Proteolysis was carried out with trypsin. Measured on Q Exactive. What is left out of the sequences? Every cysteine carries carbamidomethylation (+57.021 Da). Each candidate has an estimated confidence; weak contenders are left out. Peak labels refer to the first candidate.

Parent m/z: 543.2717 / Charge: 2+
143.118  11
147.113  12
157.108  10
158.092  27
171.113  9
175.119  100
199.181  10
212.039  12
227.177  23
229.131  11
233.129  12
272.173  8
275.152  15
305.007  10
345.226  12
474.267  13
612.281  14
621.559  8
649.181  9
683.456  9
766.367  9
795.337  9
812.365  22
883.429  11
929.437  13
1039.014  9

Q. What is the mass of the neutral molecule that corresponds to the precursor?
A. Multiplying (m/z − 1.00728) by 2 gives a neutral mass of 1084.529 Da.

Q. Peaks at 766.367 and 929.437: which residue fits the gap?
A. The residue matching the gap of 163.070 is tyrosine (Y), residue mass 163.063.

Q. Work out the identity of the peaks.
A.
- y1+ +R, 175.119
- y3+ +AV, 345.226
- y4+ +E, 474.267
- y6+ +YE, 766.367
- y7+ +Y, 929.437
- b4+, 612.281
- b6+ +EA, 812.365
- y1-H2O+, 157.108
- y1-NH3+, 158.092
- b6-NH3+, 795.337
- int. AV-CO, 143.118
- int. AV, 171.113

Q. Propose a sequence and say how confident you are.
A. RYYEEAVR
ID confidence: 0.99

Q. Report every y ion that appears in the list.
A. y1, y3, y4, y6 and y7.

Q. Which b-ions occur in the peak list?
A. b4 and b6.